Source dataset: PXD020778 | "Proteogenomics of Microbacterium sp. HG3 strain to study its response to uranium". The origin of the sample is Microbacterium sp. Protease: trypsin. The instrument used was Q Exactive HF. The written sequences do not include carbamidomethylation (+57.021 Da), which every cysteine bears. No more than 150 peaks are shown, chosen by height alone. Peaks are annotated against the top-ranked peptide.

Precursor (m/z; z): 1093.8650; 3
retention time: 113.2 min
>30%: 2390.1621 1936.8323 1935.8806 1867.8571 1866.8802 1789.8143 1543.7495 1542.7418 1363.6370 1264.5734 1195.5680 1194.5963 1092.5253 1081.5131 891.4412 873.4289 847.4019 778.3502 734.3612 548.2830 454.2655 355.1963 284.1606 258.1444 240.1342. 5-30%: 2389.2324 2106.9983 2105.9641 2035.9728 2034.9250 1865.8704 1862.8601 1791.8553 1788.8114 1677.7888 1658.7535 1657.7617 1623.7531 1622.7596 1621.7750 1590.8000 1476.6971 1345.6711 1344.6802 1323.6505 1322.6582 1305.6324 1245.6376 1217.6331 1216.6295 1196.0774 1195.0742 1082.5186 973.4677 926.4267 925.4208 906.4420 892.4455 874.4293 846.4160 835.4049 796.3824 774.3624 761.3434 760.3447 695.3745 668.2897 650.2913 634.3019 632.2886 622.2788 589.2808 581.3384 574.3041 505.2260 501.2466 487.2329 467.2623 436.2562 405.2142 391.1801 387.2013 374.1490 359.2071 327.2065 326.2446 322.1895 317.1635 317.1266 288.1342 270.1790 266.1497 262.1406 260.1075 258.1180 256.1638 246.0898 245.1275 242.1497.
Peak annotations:
- 262.1406: y(2) +DK
- 391.1801: y(3) +E
- 505.2260: y(4) +N
- 668.2897: y(5) +Y
- 796.3824: y(6) +K
- 925.4208: y(7) +E
- 1081.5131: y(9) +GV
- 1194.5963: y(10) +L
- 1322.6582: y(11) +Q
- 1542.7418: y(13) +GY
- 1657.7617: y(14) +D
- 1788.8114: y(15) +M
- 1935.8806: y(16) +F
- 2034.9250: y(17) +V
- 2105.9641: y(18) +A
- 1195.0742: y(21)++ +PSV
- 258.1444: b(3) +VGT
- 405.2142: b(4) +F
- 650.2913: b(7) +GGM
- 778.3502: b(8) +Q
- 891.4412: b(9) +I
- 1245.6376: b(13)
- 1344.6802: b(14) +V
- 374.1490: y(3)-NH3
- 589.2808: y(10)-NH3++
- 1305.6324: y(11)-NH3
- 734.3612: y(12)-H2O++
- 240.1342: b(3)-H2O
- 387.2013: b(4)-H2O
- 501.2466: b(6)-H2O
- 632.2886: b(7)-H2O
- 760.3447: b(8)-H2O
- 873.4289: b(9)-H2O
- 1217.6331: a(13)
- 242.1497: internal-QI
- 246.0898: internal-GGM
- 260.1075: internal-MQ
- 266.1497: internal-PSV-H2O
- 270.1790: internal-VAV
- 284.1606: internal-PSV
- 317.1266: internal-GMQ
- 355.1963: internal-PSVA
- 454.2655: internal-PSVAV
- 761.3434: b(8)-H2O isotope
- 874.4293: b(9)-H2O isotope
- 892.4455: b(9) isotope
- 926.4267: y(7) isotope
- 1082.5186: y(9) isotope
- 1195.5680: y(21)++ isotope
- 1196.0774: y(21)++ 2nd isotope
- 1323.6505: y(11) isotope
- 1543.7495: y(13) isotope
- 1658.7535: y(14) isotope
- 1789.8143: y(15) isotope
Peptide: VGTFGGMQIPSVAVFMDGYQLGVEKYNEDK
Conf.: secure
Molecular formula: C147H223N35O46S2
Monoisotopic mass: 3278.5628 Da
Share of listed intensity explained: 59%
Backbone bonds with an ion: 20 of 29
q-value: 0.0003
Residues the ladder does not order: V1-T3, G5-M7, P10-V12, G18-Y19, G22-V23, D29-K30
Further peaks fit a co-eluting peptide: VLIANSNLVGDWATWPEFR, 2+, precursor 1094.57. Ions: y(2) 322.1895, b(3) 326.2446, y(4) 548.2830, y(6) 835.4049, y(7) 906.4420, y(8) 1092.5253, y(10) 1264.5734, y(11) 1363.6370, y(14) 1677.7888